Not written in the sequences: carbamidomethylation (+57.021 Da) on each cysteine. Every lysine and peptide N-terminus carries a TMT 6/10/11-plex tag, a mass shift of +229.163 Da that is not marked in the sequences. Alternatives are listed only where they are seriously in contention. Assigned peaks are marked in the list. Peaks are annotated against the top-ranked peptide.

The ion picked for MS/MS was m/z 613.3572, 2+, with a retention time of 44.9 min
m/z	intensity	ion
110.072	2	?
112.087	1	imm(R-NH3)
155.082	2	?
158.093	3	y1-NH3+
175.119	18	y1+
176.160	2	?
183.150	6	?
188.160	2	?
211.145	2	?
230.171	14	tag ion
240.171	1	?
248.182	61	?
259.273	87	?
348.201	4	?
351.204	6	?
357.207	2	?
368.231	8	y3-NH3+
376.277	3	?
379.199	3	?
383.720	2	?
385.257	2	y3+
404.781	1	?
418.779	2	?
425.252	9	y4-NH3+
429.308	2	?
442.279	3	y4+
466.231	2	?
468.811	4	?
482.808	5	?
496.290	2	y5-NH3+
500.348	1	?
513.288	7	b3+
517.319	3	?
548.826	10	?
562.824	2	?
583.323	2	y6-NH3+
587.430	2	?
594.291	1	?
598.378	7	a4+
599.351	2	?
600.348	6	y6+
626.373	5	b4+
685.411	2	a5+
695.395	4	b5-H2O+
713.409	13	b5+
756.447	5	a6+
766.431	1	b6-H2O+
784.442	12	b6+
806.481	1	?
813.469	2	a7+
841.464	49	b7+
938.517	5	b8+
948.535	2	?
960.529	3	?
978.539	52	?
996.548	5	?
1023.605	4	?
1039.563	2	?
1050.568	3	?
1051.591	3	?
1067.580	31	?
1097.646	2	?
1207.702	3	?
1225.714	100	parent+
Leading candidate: VN[Ammonia-loss]SISAGPIR [0.70]
Neutral mass: 1224.700 Da

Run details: The sample was taken from Bacillus subtilis PY79. Sample details: strain: PY79; material: mature spores; extract: high pH reversed-phase peptide fraction; fraction: 7. The proteins underwent trypsin digestion. The mass spectrometer used for acquisition was Orbitrap Fusion.